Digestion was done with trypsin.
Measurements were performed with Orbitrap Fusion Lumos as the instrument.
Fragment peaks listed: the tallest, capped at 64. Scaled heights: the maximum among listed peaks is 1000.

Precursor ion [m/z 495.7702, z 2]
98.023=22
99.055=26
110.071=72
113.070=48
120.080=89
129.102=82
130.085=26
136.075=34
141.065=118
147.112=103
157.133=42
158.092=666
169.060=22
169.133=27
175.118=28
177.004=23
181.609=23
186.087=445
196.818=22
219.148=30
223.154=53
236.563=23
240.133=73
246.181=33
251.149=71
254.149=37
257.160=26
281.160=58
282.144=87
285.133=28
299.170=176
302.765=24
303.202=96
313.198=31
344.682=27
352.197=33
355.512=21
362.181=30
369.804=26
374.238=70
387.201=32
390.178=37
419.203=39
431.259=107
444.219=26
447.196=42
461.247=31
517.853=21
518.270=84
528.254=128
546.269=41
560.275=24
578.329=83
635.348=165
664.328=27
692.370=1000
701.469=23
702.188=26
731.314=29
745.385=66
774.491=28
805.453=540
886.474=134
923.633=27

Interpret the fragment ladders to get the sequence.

Precursor record: m/z 495.7702 | charge 2+ | neutral mass 989.526 Da.

y ions, from the C-terminus, starting at water plus a proton (19.018):
y1 147.112: +128.094 = K
y2 246.181: +99.069 = V
y3 303.202: +57.021 = G
y4 374.238: +71.036 = A
y5 431.259: +57.021 = G
y6 578.329: +147.070 = F
y7 635.348: +57.019 = G
y8 692.370: +57.022 = G
y9 805.453: +113.083 = L/I
Step from the final y ion to the whole peptide (MH+): 185.08 = a gap that may be A + N, or G + Q (this step gives no order)

b ions read from the N-terminal end; the starting point is a proton (1.007):
b2 186.087: +185.080 = a gap that may be A + N, or G + Q (this step gives no order)
b3 299.170: +113.083 = L/I
b 560.275: +261.105 = a gap that may be F + N (this step gives no order)

From these steps alone: <gap 185.080>LGGFGAGVK. L stands for leucine or isoleucine, which have the same mass.

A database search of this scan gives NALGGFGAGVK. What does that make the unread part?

The gap of 185.080 is NA, calculated 185.080.
The peptide's calculated mass is 989.529 Da.

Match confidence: secure
Explained peaks: y1 (147.112), y2 (246.181), y3 (303.202), y4 (374.238), y5 (431.259), y6 (578.329), y7 (635.348), y8 (692.370), y9 (805.453), b2 (186.087), b3 (299.170), b6 (560.275), y1-H2O (129.102), y1-NH3 (130.085), b2-NH3 (169.060), b3-H2O (281.160), b3-NH3 (282.144), a2 (158.092), imm. F (120.080)